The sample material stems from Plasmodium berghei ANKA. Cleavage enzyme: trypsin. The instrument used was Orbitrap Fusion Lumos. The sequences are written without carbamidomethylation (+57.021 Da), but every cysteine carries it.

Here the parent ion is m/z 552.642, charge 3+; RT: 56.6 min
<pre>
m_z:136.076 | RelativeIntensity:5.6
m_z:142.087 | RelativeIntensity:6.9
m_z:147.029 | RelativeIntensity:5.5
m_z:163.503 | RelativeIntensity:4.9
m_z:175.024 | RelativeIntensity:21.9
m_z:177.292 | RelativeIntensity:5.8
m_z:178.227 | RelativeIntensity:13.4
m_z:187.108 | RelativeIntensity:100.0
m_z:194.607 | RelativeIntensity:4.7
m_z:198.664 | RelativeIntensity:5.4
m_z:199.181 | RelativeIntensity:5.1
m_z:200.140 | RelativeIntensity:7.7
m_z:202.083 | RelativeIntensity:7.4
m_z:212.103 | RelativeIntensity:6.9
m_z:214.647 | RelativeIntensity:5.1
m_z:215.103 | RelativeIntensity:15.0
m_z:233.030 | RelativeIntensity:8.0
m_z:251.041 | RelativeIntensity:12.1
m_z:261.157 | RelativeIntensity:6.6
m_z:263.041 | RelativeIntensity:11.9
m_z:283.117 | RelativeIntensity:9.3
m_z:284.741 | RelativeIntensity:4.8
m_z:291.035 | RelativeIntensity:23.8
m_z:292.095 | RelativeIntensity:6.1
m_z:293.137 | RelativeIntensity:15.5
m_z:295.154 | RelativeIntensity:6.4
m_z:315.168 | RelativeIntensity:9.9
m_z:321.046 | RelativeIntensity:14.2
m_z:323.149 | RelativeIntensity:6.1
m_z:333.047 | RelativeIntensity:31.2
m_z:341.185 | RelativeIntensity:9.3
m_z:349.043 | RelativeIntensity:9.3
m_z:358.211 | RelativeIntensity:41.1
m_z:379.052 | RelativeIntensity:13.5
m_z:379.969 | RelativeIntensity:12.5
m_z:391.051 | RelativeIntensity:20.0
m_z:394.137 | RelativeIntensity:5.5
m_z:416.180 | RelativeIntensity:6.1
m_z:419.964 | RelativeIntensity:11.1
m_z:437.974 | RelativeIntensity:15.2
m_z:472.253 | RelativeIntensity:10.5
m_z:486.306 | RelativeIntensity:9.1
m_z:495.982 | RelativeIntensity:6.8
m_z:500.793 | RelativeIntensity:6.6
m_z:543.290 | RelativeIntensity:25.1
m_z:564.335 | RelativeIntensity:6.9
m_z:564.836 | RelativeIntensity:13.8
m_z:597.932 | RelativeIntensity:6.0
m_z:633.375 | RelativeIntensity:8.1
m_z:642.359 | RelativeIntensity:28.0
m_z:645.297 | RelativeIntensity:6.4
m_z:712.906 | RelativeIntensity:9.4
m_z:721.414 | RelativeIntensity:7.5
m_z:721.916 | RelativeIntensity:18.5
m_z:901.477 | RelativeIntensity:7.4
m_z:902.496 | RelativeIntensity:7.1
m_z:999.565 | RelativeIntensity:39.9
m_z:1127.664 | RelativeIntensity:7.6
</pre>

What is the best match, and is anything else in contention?
DVNSIKPFLVANPNK - 99%

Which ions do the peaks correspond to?
187.11 (a2); 202.08 (internal NS); 212.10 (internal NP); 215.10 (b2); 261.16 (y2); 315.17 (internal NSI); 341.19 (y3-NH3); 358.21 (y3); 416.18 (b4); 472.25 (y4); 486.31 (internal IKPF); 543.29 (y5); 564.34 (y10(2+)); 642.36 (y6); 712.91 (y13-NH3(2+)); 721.41 (y13(2+)); 901.48 (b8); 999.57 (y9); 1127.66 (y10)

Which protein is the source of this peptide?
glutamate synthase (NADH) (PBANKA_1009500, A0A509AMP0), residues 2307 to 2321.